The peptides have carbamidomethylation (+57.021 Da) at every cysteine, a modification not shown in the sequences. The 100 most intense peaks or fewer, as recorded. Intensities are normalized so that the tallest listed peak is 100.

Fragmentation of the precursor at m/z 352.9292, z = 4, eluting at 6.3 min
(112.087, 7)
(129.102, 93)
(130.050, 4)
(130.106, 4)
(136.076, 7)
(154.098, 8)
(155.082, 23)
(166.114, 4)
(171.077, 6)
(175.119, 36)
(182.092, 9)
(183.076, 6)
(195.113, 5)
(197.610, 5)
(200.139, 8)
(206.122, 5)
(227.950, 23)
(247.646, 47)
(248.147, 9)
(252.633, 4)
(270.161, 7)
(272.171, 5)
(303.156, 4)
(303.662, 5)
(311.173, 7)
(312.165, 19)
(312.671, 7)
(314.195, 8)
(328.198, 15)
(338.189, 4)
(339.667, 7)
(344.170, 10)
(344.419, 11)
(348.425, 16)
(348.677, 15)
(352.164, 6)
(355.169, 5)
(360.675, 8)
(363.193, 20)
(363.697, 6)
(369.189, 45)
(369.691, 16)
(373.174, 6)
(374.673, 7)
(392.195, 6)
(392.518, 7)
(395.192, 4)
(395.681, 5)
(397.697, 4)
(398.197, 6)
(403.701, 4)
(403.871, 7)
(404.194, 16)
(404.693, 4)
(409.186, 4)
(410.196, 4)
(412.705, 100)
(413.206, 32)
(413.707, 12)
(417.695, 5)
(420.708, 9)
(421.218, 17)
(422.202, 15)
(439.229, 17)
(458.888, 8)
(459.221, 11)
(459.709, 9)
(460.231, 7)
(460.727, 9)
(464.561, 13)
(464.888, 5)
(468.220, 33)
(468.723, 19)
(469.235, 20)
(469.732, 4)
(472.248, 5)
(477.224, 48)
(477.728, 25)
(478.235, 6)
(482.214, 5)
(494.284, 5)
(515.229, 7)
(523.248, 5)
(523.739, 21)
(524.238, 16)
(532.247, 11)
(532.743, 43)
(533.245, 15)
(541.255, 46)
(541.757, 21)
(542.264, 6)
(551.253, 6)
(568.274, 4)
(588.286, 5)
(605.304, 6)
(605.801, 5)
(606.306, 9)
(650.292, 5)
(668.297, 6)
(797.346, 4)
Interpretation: QAKQESNEYRR (99%)
Modifications: none
Elemental formula: C57H93N21O21
Theoretical neutral mass: 1407.6855 Da
Precursor mass error: +1.6 ppm
Bonds covered: 9 of 10
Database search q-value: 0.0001
Protein's organism: Mus musculus
Neutral mass: 1407.688 Da
Order not fixed by the main ion series: Q1-A2
Assigned peaks: y1 at 175.119, y2^2 at 166.114, y3 at 494.284, y3^2 at 247.646, y4^2 at 312.165, y5^2 at 369.189, y6^2 at 412.705, y7^2 at 477.224, y8^2 at 541.255, y9^2 at 605.304, y9^3 at 403.871, y9^4 at 303.156, b3 at 328.198, y2-NH3 at 314.195, y4-NH3 at 606.306, y5-NH3^2 at 360.675, y6-H2O^2 at 403.701, y6-NH3^2 at 404.194, y7-H2O^2 at 468.220, y8-H2O^2 at 532.247, y8-NH3^2 at 532.743, b2-H2O at 182.092, b2-NH3 at 183.076, b3-NH3 at 311.173, b4-NH3 at 439.229, b5-NH3 at 568.274, precursor-H2O^4 at 348.425, precursor-NH3^4 at 348.677, internal-AK at 200.139, imm. R-NH3 at 112.087, imm. Y at 136.076, y3^2+i at 248.147, y5^2+i at 369.691, y6-NH3^2+i at 404.693, y6^2+i at 413.206, y6^2+2i at 413.707, y7-H2O^2+i at 468.723, y7^2+i at 477.728, y8-NH3^2+i at 533.245, y8^2+i at 541.757, y8^2+2i at 542.264, y9^2+i at 605.801

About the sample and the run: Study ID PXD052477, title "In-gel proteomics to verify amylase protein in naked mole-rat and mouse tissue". Species listed for the study: Mus musculus and Heterocephalus glaber. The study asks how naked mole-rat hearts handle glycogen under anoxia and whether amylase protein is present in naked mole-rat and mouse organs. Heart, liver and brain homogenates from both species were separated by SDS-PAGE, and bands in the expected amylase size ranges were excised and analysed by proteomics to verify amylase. Sample details: extract: in-gel tryptic digest. Proteolysis was carried out with trypsin. MS instrument: Orbitrap Exploris 480 | fragmentation: HCD.